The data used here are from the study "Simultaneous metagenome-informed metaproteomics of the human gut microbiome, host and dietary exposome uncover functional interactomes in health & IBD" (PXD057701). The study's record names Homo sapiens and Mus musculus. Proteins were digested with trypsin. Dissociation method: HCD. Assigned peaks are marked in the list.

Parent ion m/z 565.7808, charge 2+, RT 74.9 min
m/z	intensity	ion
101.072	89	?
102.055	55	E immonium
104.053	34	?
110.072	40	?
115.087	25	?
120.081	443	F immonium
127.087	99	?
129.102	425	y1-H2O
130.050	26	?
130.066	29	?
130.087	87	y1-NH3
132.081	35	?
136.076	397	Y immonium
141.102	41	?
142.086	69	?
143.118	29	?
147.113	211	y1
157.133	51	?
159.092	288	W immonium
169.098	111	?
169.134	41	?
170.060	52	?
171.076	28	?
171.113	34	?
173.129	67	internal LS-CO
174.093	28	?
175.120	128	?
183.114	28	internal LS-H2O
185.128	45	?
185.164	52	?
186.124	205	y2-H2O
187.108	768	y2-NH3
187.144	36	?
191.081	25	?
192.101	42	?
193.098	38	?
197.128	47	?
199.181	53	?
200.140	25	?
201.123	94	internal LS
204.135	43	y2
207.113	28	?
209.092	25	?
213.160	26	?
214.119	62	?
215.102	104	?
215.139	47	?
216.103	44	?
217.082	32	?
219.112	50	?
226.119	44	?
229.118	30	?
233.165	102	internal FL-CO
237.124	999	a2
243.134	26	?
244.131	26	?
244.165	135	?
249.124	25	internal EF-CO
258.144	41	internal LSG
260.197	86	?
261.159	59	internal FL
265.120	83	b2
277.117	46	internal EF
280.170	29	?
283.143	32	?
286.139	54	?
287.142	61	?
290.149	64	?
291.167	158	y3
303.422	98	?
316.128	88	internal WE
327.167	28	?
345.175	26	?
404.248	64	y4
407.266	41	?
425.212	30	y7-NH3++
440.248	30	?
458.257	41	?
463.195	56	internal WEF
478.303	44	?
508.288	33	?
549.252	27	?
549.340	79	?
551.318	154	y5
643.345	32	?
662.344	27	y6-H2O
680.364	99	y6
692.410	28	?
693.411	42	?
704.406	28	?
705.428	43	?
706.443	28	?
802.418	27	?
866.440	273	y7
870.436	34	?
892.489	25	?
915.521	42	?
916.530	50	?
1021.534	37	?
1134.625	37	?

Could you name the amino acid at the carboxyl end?
The residue is lysine (K).

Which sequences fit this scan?
#1 TYWEFLSGK, 99%